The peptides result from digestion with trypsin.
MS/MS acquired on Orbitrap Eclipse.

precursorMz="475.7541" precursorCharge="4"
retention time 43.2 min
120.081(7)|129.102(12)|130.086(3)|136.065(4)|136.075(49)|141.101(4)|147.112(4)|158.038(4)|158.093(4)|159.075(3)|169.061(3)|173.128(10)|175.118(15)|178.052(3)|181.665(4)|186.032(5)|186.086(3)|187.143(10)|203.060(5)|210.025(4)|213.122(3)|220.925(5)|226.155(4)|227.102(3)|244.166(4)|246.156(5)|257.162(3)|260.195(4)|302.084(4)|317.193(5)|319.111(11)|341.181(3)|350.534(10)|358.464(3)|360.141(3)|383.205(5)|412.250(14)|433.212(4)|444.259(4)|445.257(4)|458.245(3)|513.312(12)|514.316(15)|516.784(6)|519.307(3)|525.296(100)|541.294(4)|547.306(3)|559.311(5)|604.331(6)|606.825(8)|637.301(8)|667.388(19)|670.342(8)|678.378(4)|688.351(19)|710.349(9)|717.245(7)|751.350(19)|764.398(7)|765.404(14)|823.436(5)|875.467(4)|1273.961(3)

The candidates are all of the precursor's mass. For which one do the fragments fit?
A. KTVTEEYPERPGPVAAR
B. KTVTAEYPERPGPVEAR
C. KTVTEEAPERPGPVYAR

Candidate A. Matched b and y fragment ions: 12 for A, 2 for B and 5 for C.

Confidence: 99%
Ions assigned: imm Y at 136.08; y1-NH3 at 158.09; y1 at 175.12; b2-NH3 at 213.12; PE internal at 227.10; y2 at 246.16; y5^2+ at 257.16; y3 at 317.19; y10^3+ at 350.53; TEE internal at 360.14; PER internal at 383.21; y8^2+ at 412.25; y5 at 513.31; y10-NH3^2+ at 516.78; y10^2+ at 525.30; b5-H2O at 541.29; b5 at 559.31; y11^2+ at 606.83; y7 at 667.39; b6-H2O at 670.34; b6 at 688.35